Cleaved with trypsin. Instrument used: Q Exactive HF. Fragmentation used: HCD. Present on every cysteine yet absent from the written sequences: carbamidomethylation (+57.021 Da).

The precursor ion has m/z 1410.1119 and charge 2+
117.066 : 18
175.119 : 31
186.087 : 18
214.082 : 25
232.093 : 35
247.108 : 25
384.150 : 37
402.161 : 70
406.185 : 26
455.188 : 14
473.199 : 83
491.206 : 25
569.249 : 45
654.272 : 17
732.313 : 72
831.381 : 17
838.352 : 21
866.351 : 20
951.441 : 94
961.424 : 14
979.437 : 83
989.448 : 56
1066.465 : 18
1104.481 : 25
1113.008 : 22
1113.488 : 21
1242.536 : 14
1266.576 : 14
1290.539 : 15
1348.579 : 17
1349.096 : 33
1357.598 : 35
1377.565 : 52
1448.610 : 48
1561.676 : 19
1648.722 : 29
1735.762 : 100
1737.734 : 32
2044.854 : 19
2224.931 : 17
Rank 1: KSSSATYM[Oxidation]QLSTPTSEDSAVYYCAR
Conf.: 90%
Also possible: -
Mods: oxidation on M8
Theoretical neutral mass: 2818.2426 Da
Precursor mass error: -11.8 ppm
Share of listed intensity explained: 20%
Backbone bonds with an ion: 7 of 24
Measured neutral mass: 2818.209 Da
Peptide ends: one end was not made by the enzyme
Order taken from the database: K1-E16, S18-A19, C23-A24
Explained peaks:
117.066 : 18 ?
175.119 : 31 y1
186.087 : 18 ?
214.082 : 25 ?
232.093 : 35 ?
247.108 : 25 ?
384.150 : 37 ?
402.161 : 70 ?
406.185 : 26 y3
455.188 : 14 ?
473.199 : 83 ?
491.206 : 25 ?
569.249 : 45 y4
654.272 : 17 ?
732.313 : 72 y5
831.381 : 17 y6
838.352 : 21 ?
866.351 : 20 ?
951.441 : 94 ?
961.424 : 14 ?
979.437 : 83 ?
989.448 : 56 y8
1066.465 : 18 ?
1104.481 : 25 y9
1113.008 : 22 ?
1113.488 : 21 ?
1242.536 : 14 ?
1266.576 : 14 ?
1290.539 : 15 ?
1348.579 : 17 ?
1349.096 : 33 ?
1357.598 : 35 ?
1377.565 : 52 ?
1448.610 : 48 ?
1561.676 : 19 ?
1648.722 : 29 ?
1735.762 : 100 ?
1737.734 : 32 ?
2044.854 : 19 ?
2224.931 : 17 ?